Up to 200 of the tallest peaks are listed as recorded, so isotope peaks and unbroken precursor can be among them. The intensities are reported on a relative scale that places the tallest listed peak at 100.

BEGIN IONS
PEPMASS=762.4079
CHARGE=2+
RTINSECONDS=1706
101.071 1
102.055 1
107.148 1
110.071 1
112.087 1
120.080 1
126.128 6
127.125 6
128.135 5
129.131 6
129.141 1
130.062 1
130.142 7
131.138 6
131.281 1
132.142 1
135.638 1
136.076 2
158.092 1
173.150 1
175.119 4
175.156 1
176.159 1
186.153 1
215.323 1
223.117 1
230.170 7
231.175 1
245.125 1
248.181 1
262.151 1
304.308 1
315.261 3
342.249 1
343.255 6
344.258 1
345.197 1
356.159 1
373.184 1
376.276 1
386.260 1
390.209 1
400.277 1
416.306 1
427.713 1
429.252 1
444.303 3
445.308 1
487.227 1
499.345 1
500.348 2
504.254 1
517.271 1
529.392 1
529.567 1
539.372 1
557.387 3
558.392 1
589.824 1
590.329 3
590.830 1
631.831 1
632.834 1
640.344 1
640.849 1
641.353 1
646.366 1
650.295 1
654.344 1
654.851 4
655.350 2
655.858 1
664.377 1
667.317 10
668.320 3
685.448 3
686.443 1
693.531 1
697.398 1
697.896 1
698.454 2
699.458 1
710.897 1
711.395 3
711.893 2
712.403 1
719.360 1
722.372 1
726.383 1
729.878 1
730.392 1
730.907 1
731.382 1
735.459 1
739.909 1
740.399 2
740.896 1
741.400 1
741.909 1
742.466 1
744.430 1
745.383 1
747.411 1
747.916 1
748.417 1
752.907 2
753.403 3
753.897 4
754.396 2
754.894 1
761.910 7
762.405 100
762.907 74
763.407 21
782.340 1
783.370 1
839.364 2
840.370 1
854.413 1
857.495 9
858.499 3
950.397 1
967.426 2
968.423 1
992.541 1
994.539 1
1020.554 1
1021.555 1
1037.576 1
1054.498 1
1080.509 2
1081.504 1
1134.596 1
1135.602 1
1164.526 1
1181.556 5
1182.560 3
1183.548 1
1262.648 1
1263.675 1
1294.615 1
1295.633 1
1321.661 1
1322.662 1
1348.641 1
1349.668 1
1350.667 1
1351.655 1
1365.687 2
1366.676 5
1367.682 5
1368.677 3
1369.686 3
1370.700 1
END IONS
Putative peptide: [TMT6plex]-LTLQGDYNQSR [very strong, 99%]
Monoisotopic mass: 1522.7943 Da | Error: +4.6 ppm | From protein: Mitotic arrest deficient 1 like 1 (Mad1l1, A0A8I6A596) | Neutral mass: 1522.801 Da | Stretches of unproven order: none
Matched peaks: y1 175.119, y2 262.151, y3 390.209, y4 504.254, y5 667.317, y6 782.340, y7 839.364, y8 967.426, y9 1080.509, y10 1181.556, b1 343.255, b2 444.303, b3 557.387, b4 685.448, b5 742.466, b6 857.495, b7 1020.554, b8 1134.596, b9 1262.648, y1-NH3 158.092, y2-NH3 245.125, y3-NH3 373.184, y4-NH3 487.227, y5-NH3 650.295, y8-NH3 950.397, y10-NH3 1164.526, b3-H2O 539.372, a1 315.261, a2 416.306, a3 529.392, p-H2O++ 753.403, p-NH3++ 753.897, p++ 762.405, imm. Q 101.071, imm. R-NH3 112.087, imm. Y 136.076, cleaved tag 230.170, tag reporter 126.128, tag reporter 127.125, tag reporter 128.135, tag reporter 129.131, tag reporter 129.141, tag reporter 130.142, tag reporter 131.138, tag reporter isotope 132.142, cleaved tag isotope 231.175, b1 isotope 344.258, b2 isotope 445.308, b3 isotope 558.392, y5 isotope 668.320, p-NH3++ isotope 754.396, p-NH3++ 2nd isotope 754.894, p++ isotope 762.907, p++ 2nd isotope 763.407, y7 isotope 840.370, b6 isotope 858.499, y8 isotope 968.423, b7 isotope 1021.555, y9 isotope 1081.504, b8 isotope 1135.602, y10 isotope 1182.560

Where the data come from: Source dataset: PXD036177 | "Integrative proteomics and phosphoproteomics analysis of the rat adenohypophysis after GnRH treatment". The sample was obtained from Rattus norvegicus. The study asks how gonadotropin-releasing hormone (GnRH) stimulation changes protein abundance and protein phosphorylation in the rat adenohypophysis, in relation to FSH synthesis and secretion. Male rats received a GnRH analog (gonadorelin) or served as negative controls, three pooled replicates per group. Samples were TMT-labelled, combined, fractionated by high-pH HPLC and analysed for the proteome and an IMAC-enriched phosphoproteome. Sample details: material: adenohypophysis; multiplexed conditions: negative control and GnRH (gonadorelin) treated. Enzymatic digestion was performed using trypsin. Setup: Q Exactive HF, HCD.